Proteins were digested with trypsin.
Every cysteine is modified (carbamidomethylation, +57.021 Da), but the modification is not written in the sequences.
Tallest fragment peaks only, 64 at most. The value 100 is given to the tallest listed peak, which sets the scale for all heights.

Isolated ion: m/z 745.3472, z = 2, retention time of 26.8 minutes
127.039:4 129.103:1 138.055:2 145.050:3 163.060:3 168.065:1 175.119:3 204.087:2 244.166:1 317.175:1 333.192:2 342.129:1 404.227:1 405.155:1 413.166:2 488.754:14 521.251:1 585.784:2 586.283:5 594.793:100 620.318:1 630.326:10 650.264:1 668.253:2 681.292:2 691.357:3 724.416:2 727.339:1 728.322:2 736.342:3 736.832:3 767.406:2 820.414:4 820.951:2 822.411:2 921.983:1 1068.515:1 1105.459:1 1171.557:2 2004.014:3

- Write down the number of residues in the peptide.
  The peptide has 12 residues.

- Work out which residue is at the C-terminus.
  Arginine, written R.

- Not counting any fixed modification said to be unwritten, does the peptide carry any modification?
  No modifications to list.

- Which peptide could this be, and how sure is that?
  WDPDREAVVCSR
Certainty: very strong, 99%

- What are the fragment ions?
  175.119 [y(1)], 521.251 [y(4)], 620.318 [y(5)], 691.357 [y(6)], 488.754 [y(8)^2], 594.793 [y(10)^2], 1068.515 [b(9)], 405.155 [y(3)-17], 1171.557 [y(10)-17], 585.784 [y(10)-18^2], 586.283 [y(10)-17^2], 736.342 [p-18^2], 736.832 [p-17^2]

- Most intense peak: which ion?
  The peak at m/z 594.793 belongs to y(10)^2, i.e. the last 10 residues (PDREAVVCSR), charge 2+.

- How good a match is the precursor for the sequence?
  +1.3 ppm, based on a calculated m/z of 745.3463.

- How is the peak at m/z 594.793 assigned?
  At m/z 594.793 the ion is y(10)^2, which denotes the last 10 residues (PDREAVVCSR), charge 2+.